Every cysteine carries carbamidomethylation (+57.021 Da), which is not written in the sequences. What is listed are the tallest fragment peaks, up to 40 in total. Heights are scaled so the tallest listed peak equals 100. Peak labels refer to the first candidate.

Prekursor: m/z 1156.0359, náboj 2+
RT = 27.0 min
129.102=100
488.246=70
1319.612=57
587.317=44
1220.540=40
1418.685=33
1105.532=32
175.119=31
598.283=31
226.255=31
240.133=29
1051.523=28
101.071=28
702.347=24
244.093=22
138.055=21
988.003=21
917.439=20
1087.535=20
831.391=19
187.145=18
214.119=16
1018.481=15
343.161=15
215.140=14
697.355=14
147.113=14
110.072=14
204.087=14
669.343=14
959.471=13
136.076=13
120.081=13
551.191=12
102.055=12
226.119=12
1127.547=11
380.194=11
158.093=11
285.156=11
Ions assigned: y1+ +K 147.113; y5+ 598.283; y6+ +V 697.355; y8+ +GY 917.439; y9+ +T 1018.481; y10+ +S 1105.532; y11+ +D 1220.540; y12+ +V 1319.612; y13+ +V 1418.685; b2+ +TI 215.140; y1-H2O+ 129.102; a2+ 187.145; internal QDCF 551.191; imm Q 101.071; imm F 120.081; imm Y 136.076
Rank 1: TIQDCFQVVDSTGYVSNSYK, high
Modifications: only the fixed ones; Elemental formula: C100H151N25O36S; Explained intensity: 47%; Bond coverage: 10 of 19; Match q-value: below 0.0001; Measured neutral mass: 2310.057 Da

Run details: The proteins were cleaved with trypsin. These spectra were measured on Orbitrap Exploris 480.